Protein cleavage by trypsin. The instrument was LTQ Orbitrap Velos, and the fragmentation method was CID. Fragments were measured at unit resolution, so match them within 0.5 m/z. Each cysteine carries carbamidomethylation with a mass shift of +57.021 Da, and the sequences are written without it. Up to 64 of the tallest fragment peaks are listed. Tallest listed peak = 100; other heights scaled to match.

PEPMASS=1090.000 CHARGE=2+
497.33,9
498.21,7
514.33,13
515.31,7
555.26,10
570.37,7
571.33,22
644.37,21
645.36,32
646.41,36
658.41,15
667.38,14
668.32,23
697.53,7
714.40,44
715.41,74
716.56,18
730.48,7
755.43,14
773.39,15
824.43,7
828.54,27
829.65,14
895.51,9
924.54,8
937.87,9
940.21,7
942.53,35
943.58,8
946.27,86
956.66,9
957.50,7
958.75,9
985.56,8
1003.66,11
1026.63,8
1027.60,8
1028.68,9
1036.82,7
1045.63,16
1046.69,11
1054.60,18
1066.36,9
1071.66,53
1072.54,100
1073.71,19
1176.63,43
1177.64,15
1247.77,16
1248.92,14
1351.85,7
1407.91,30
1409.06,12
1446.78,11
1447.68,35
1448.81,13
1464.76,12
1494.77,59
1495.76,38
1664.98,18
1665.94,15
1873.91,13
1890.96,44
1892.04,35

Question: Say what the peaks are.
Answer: y4 514.33; y5 571.33; y6 658.41; y7 715.41; y8 828.54; y9 942.53; y11 1176.63; y12 1247.77; y13 1407.91; y14 1494.77; y16 1664.98; y18 1890.96; y18^2 946.27; b13 1464.76; y7-18 697.53; y9-18 924.54; b5-17 555.26; b6-18 667.38; b6-17 668.32; b7-17 755.43; b9-18 985.56; b13-17 1447.68; y4-17 or b4-18 497.33; b10-18 or y10-17 1072.54; y18-17 or b18-18 1873.91; y7 isotope 716.56; y8 isotope 829.65; y9 isotope 943.58; y11 isotope 1177.64; y12 isotope 1248.92; y13 isotope 1409.06; b13-17 isotope 1448.81; y14 isotope 1495.76; y16 isotope 1665.94; y18 isotope 1892.04

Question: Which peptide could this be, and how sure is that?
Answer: QCPEGLSCASFNLGSGPEIR - 0.99

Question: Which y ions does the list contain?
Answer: y4, y5, y6, y7, y8, y9, y11, y12, y13, y14, y16 and y18.

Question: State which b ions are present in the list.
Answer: b13.

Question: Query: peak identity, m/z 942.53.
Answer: m/z 942.53 is identified as y9, representing the last 9 residues (NLGSGPEIR), charge 1+.